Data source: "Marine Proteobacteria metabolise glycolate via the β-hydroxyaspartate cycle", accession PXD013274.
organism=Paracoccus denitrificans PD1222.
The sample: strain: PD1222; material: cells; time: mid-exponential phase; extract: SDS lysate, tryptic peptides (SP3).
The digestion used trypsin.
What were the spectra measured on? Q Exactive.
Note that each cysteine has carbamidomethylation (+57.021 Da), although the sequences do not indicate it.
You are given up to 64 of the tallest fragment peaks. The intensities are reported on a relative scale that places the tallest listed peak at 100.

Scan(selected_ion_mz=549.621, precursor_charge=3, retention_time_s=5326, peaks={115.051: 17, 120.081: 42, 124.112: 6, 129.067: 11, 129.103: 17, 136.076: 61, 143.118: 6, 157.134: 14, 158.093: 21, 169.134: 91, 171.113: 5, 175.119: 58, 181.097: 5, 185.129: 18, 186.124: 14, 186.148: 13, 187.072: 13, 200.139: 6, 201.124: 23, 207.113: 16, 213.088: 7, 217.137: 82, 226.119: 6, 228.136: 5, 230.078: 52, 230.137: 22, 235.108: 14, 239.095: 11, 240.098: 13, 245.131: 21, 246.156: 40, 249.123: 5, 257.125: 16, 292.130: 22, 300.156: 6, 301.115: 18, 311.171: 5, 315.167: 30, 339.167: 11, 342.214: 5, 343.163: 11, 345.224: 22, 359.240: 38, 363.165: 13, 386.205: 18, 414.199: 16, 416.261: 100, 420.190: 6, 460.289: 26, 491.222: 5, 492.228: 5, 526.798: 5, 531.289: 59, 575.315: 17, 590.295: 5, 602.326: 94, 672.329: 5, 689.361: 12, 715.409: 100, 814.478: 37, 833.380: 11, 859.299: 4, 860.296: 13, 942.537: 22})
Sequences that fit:
#1 GGDIAYQQVLADAGLR: very high, 99%
Formula: C71H115N21O24
Calculated mass: 1645.8424 Da
Explained intensity: 61%
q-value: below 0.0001
Source protein: Flagellin modification protein FlmD (Pden_0088, A1AY61)
Ions assigned: 115.051 -> b2 | 129.067 -> int. AG | 136.076 -> Imm-Y | 143.118 -> int. GL-CO | 157.134 -> int. IA-CO | 158.093 -> y1-NH3 | 171.113 -> int. GL | 175.119 -> y1 | 185.129 -> int. IA | 187.072 -> int. AD | 200.139 -> int. QV-CO | 207.113 -> int. AY-CO | 228.136 -> int. QV | 230.078 -> b3 | 235.108 -> int. AY | 257.125 -> int. QQ | 292.130 -> int. YQ | 300.156 -> int. DIA | 315.167 -> a4 | 343.163 -> b4 | 345.224 -> y3 | 363.165 -> int. AYQ | 386.205 -> a5 | 414.199 -> b5 | 416.261 -> y4 | 420.190 -> int. YQQ | 491.222 -> int. AYQQ | 526.798 -> y10-H2O++ | 531.289 -> y5 | 602.326 -> y6 | 715.409 -> y7 | 814.478 -> y8 | 833.380 -> b8 | 942.537 -> y9